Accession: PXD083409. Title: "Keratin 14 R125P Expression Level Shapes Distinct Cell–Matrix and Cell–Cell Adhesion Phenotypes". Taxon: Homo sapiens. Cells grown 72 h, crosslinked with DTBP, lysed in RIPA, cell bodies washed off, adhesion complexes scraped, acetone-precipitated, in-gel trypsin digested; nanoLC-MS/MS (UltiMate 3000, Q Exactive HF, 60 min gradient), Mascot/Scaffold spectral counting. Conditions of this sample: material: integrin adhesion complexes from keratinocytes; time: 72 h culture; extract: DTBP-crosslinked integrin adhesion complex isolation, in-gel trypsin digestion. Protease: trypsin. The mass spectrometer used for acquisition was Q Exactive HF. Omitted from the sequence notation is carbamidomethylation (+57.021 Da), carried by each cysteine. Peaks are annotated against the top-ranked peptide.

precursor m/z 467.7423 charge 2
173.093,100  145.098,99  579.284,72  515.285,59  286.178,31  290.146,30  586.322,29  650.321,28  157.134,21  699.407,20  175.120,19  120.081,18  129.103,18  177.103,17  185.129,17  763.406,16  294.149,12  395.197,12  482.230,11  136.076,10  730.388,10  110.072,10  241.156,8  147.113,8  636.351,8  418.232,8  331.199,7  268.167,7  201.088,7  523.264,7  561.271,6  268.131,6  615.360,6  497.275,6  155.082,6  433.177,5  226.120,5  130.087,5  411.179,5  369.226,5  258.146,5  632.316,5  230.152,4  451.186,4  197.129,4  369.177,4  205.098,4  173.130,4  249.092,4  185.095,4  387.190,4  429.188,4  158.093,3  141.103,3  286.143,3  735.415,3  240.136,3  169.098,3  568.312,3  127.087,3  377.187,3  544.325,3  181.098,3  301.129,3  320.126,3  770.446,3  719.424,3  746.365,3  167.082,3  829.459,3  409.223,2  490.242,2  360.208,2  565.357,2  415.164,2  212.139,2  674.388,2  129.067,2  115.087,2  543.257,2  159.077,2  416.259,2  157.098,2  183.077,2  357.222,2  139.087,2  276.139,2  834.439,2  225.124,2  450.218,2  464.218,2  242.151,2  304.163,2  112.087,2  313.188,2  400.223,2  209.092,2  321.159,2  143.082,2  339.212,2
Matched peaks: y1 +R at 175.12 | y4 +QLQ at 544.33 | y5 +A at 615.36 | y6 +N[+0.9840] at 730.39 | b2 +GF at 205.10 | b3 +N[+0.9840] at 320.13 | y1-NH3 at 158.09 | a2 at 177.10 | imm R-NH3 at 112.09 | imm F at 120.08
ID: GFN[+0.9840]AQLQR [85%]
Modifications: deamidation on N3 | Molecular formula: C40H63N13O13 | Theoretical neutral mass: 933.4668 Da | Error: +3.4 ppm | Matched intensity: 9% | Cleavages seen: 4 of 7 | From protein: Laminin subunit beta-3 (LAMB3, Q13751) | Organism: Homo sapiens | Order not shown by the fragments: G1-F2, Q5-Q7